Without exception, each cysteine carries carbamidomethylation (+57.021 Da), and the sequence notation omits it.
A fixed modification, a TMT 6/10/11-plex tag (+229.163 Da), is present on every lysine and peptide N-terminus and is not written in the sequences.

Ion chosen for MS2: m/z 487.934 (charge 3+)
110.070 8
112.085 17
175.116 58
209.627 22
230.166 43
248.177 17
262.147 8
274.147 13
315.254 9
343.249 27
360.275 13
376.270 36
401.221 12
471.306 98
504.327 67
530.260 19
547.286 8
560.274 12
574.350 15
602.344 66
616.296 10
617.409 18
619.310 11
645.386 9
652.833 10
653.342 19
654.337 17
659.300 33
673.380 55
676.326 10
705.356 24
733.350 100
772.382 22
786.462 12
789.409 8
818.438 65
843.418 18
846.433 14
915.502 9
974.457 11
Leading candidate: LQMALEESRR - 99%
Theoretical neutral mass: 1460.7972 Da
Matched intensity: 58%
Bond coverage: 8 of 9
Protein: Epsin-2 (Epn2, Q8CHU3)
Location: 260-269
Marked peaks: y(1) = 175.116; y(3)++ = 209.627; y(4) = 547.286; y(4)++ = 274.147; y(5) = 676.326; y(6) = 789.409; y(9)++ = 560.274; b(1) = 343.249; b(2) = 471.306; b(3) = 602.344; b(4) = 673.380; b(5) = 786.462; b(6) = 915.502; y(3)-NH3 = 401.221; y(4)-NH3 = 530.260; y(5)-NH3 = 659.300; y(6)-NH3 = 772.382; y(7)-NH3 = 843.418; y(8)-NH3 = 974.457; a(1) = 315.254; a(3) = 574.350; a(4) = 645.386; immonium R-NH3 = 112.085; intact tag = 230.166

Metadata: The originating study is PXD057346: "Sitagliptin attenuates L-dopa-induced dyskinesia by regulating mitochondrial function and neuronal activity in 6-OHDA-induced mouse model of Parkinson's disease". Sampled organism(s): Mus musculus. Sample conditions: run type: fraction series; material: striatum; mixed conditions: vehicle + L-dopa and sitagliptin + L-dopa; fraction: fraction 01. The digest was prepared with trypsin. For these measurements the instrument was Orbitrap Exploris 240 and fragmentation was done by HCD.